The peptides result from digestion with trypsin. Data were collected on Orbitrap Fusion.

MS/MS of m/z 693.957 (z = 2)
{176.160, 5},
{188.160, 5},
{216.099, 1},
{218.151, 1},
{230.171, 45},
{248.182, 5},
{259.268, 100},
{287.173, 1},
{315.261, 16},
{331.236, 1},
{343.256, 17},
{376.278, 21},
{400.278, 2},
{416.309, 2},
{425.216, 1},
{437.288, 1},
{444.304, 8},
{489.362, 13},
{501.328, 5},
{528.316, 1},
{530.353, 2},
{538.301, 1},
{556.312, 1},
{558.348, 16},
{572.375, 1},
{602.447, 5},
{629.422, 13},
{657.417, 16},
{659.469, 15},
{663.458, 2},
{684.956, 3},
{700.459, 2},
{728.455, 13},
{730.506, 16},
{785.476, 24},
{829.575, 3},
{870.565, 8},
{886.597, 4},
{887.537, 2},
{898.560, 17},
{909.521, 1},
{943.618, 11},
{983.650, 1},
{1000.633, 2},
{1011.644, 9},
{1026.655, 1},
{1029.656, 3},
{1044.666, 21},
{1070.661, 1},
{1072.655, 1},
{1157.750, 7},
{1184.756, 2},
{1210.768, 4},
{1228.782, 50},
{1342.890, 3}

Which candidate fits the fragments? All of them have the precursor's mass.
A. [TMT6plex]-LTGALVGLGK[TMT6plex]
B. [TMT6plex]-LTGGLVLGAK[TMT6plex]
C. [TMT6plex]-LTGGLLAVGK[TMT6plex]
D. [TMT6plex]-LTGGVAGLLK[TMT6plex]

D - [TMT6plex]-LTGGVAGLLK[TMT6plex].

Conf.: very strong
Fragment assignments: 216.099 TGG internal; 230.171 cleaved tag; 315.261 a1; 343.256 b1; 376.278 y1; 416.309 a2; 444.304 b2; 489.362 y2; 501.328 b3; 530.353 a4; 558.348 b4; 602.447 y3; 629.422 a5; 657.417 b5; 659.469 y4; 684.956 parent-H2O^2; 700.459 a6; 728.455 b6; 730.506 y5; 785.476 b7; 829.575 y6; 870.565 a8; 886.597 y7; 898.560 b8; 943.618 y8; 983.650 a9; 1011.644 b9; 1026.655 y9-H2O; 1044.666 y9